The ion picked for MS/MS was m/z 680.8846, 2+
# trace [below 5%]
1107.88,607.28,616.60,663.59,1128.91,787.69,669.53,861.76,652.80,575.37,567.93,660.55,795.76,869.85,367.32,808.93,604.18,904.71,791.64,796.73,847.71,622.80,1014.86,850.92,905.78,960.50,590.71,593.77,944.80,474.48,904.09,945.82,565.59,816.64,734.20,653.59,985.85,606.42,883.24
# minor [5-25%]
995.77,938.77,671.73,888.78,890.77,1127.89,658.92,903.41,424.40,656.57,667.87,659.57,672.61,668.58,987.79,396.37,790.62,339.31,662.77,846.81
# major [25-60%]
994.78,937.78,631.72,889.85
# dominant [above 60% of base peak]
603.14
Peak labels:
- y5, 565.59
- y8, 937.78
- y9, 994.78
- y10, 1107.88
- y11(2+), 603.14
- y12(2+), 631.72
- b4, 367.32
- b5, 424.40
- b7, 668.58
- b10, 1014.86
- b11, 1127.89
- a5, 396.37
- y8+i, 938.77
- y9+i, 995.77
- b11+i, 1128.91
Shortlist:
#1 VGPLGPFQFAISK, 99%
Modified residues: none; Theoretical neutral mass: 1359.7551 Da; Matched intensity: 55%; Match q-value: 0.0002; Precursor neutral mass: 1359.755 Da

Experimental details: This sample is of Selaginella moellendorffii origin. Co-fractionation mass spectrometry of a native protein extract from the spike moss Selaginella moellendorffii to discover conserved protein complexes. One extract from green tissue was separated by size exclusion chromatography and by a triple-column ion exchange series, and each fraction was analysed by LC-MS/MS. Sample conditions: run type: fraction series; material: green tissue; extract: native protein extract, size exclusion chromatography; fraction: SEC fraction 23. Enzymatic digestion was performed using trypsin. Instrument used: Orbitrap Fusion Lumos. Expect fragment mass errors of up to 0.5 m/z.